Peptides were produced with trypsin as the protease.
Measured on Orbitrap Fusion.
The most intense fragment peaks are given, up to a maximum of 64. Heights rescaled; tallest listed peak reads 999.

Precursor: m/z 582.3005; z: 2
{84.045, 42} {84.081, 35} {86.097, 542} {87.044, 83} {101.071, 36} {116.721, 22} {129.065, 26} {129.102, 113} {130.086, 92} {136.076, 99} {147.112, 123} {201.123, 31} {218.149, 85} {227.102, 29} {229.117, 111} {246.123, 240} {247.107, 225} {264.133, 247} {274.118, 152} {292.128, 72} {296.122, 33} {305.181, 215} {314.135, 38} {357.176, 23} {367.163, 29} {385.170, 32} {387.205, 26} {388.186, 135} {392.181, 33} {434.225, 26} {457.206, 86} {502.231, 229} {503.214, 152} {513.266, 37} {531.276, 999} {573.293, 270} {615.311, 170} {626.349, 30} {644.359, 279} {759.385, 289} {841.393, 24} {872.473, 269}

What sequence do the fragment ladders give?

Charge 2+ and m/z 582.3005 put the neutral mass of the precursor at 1162.586 Da.

From a start of water plus a proton (19.018), the y ions read from the C-terminal end:
y1 147.112: +128.094 = K
y2 218.149: +71.037 = A
y3 305.181: +87.032 = S
y4 434.225: +129.044 = E
y5 531.276: +97.051 = P
y6 644.359: +113.083 = L/I
y7 759.385: +115.026 = D
y8 872.473: +113.088 = L/I
Subtracting the last y ion from MH+: 291.12 = a mass that would fit Q + Y

Result: {291.12}LDLPESAK, incomplete where a mass is shown. L = Leu or Ile.

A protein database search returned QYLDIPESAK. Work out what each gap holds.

- QY: calculated 291.122, observed 291.12
Total: 1162.587 Da calculated, 1162.586 Da from the precursor.

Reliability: 0.99
Ions assigned: Imm-E-H2O = 84.045, Imm-K-NH3 = 84.081, Imm-L/I = 86.097, a1 = 101.071, y1-H2O = 129.102, y1-NH3 = 130.086, Imm-Y = 136.076, y1 = 147.112, y2-NH3 = 201.123, y2 = 218.149, PE internal = 227.102, LD internal = 229.117, a2 = 264.133, b2-H2O = 274.118, b2 = 292.128, PES-H2O internal = 296.122, y3 = 305.181, PES internal = 314.135, PESA internal = 385.170, b3-H2O = 387.205, b3-NH3 = 388.186, YLD internal = 392.181, y4 = 434.225, b4-H2O = 502.231, b4-NH3 = 503.214, y5-H2O = 513.266, y5 = 531.276, p-H2O^2 = 573.293, b5-H2O = 615.311, y6-H2O = 626.349, y6 = 644.359, y7 = 759.385, y8 = 872.473